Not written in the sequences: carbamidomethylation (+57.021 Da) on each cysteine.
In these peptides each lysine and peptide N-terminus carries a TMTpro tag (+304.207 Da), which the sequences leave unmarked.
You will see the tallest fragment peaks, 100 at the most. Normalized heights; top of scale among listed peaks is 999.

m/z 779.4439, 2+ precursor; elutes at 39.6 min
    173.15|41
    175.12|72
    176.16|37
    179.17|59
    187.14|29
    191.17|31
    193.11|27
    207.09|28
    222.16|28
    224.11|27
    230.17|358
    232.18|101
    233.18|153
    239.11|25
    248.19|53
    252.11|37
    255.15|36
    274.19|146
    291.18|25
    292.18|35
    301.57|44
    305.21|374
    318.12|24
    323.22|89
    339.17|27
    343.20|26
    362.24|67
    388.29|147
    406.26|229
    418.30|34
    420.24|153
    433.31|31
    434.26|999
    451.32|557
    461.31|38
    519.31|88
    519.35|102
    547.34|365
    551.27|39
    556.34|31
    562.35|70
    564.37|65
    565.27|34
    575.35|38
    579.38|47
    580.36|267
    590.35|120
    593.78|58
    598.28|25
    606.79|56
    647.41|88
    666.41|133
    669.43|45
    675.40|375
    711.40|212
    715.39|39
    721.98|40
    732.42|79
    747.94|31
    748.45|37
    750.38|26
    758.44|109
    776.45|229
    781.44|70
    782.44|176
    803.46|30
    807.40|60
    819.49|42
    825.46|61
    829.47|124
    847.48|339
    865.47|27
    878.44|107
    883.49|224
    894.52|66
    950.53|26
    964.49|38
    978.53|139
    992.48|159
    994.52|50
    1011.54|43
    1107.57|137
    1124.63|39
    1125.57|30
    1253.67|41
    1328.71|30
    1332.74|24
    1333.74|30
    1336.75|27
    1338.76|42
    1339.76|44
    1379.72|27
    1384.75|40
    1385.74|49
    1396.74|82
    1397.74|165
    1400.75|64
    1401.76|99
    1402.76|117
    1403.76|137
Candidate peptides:
1) ELQTAMEK: confident
Molecular formula: C55[13C]14H118N12[15N]4O21S
Monoisotopic mass: 1556.8729 Da
Error: +0.2 ppm
Explained intensity: 54%
Source protein: MAGUK p55 subfamily member 2 (Mpp2, D3ZAA9)
Position in protein: 531-538
Species: Rattus norvegicus
Observed mass: 1556.873 Da
Stretches of unproven order: none
Explained peaks: cleaved tag = 305.21, LQT internal = 343.20, a1 = 406.26, y1-H2O = 433.31, b1 = 434.26, y1 = 451.32, a2 = 519.35, b2 = 547.34, y2-H2O = 562.35, y2 = 580.36, a3 = 647.41, b3 = 675.40, y3 = 711.40, a4 = 748.45, b4-H2O = 758.44, b4 = 776.45, y4 = 782.44, a5 = 819.49, b5-H2O = 829.47, b5 = 847.48, y5-H2O = 865.47, y5 = 883.49, a6 = 950.53, b6 = 978.53, y6-NH3 = 994.52, y6 = 1011.54, b7 = 1107.57, y7 = 1124.63

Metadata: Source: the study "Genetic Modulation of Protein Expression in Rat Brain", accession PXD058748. The biological material was derived from Rattus norvegicus. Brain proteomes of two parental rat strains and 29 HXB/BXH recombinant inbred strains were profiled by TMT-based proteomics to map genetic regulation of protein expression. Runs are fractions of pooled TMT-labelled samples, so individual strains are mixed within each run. Digestion: trypsin. Run on Orbitrap Fusion, fragmented with HCD.